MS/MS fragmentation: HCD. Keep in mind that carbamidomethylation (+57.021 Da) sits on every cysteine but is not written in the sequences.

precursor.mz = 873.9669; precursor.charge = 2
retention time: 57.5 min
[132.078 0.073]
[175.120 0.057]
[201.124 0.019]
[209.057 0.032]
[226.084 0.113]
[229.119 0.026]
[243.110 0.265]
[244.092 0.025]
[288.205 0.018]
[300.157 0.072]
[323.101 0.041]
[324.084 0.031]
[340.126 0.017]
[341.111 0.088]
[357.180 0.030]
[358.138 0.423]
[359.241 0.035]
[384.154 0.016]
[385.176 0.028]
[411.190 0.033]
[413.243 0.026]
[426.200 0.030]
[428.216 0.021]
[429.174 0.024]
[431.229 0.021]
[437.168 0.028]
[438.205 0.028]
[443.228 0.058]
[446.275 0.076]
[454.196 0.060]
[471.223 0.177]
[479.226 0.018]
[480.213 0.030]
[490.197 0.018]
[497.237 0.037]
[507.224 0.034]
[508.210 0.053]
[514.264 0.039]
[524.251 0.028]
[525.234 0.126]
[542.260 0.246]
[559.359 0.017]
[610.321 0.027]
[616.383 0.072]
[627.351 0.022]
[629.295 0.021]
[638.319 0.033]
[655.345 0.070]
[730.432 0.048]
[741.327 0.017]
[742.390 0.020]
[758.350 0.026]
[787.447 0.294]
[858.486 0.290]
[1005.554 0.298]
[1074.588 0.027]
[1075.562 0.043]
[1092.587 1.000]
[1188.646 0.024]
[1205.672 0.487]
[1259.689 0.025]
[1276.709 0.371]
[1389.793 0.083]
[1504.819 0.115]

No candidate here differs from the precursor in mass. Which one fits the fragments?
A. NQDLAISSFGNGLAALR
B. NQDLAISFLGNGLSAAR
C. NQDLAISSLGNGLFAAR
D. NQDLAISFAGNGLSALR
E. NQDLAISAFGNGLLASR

Choice D, NQDLAISFAGNGLSALR. Match counts for b and y ions: 14 for A, 13 for B, 12 for C, 20 for D and 17 for E.

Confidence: 99%
Assigned peaks: y_1 +R 175.12, y_2 +L 288.21, y_3 +A 359.24, y_4 +S 446.28, y_5 +L 559.36, y_6 +G 616.38, y_7 +N 730.43, y_8 +G 787.45, y_9 +A 858.49, y_10 +F 1005.55, y_11 +S 1092.59, y_12 +I 1205.67, y_13 +A 1276.71, y_14 +L 1389.79, y_15 +D 1504.82, b_2 +NQ 243.11, b_3 +D 358.14, b_4 +L 471.22, b_5 +A 542.26, b_6 +I 655.35, y_11-NH3 1075.56, y_12-NH3 1188.65, y_13-NH3 1259.69, b_2-NH3 226.08, b_3-H2O 340.13, b_3-NH3 341.11, b_4-NH3 454.20, b_5-H2O 524.25, b_5-NH3 525.23, b_6-NH3 638.32, a_4 443.23, a_5 514.26, a_6 627.35, int IS 201.12, int DL 229.12, int QD 244.09, int DLA 300.16, int QDL 357.18, int DLAI 413.24, int QDLA 428.22